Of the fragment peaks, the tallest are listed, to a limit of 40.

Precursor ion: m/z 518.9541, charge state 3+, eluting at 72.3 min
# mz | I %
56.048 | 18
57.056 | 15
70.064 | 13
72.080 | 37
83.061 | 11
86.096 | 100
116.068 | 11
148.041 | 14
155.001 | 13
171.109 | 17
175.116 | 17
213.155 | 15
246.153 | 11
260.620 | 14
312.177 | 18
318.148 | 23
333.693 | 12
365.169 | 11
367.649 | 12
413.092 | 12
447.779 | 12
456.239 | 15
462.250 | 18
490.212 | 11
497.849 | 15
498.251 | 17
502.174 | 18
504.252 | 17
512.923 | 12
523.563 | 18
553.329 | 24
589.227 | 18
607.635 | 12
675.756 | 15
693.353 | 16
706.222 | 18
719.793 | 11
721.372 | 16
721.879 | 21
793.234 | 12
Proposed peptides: {"LGM[Oxidation]ETLDLLQIHR": 0.90}
PTMs: oxidation on M3 | Formula: C67H115N19O21S | Share of listed intensity explained: 31% | Backbone bonds with an ion: 5 of 12 | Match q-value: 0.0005 | Observed mass: 1553.840 Da | Order taken from the database: G2-M3, E4-L9, Q10-I11
Explained peaks:
86.096	Imm-L/I
175.116	y1
312.177	y2
318.148	b3
553.329	y4
721.372	y12^2+
721.879	y12^2+ M+1

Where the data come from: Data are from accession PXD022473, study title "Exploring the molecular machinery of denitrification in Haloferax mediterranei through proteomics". Organism(s): Haloferax mediterranei ATCC 33500. Recorded for this sample: strain: R-4 (ATCC 33500); material: membrane fraction (detergent micelles); genotype: wild type; treatment: anaerobic with 50 mM nitrate (denitrifying); time: 6 days anaerobic incubation; medium: 20% salt water with 0.5% yeast extract; extract: Triton X-100 solubilised membrane proteins; method: reversed-phase peptide LC, positive ESI QTOF, Auto MS/MS. The digesting enzyme was trypsin. MS/MS fragmentation: CID.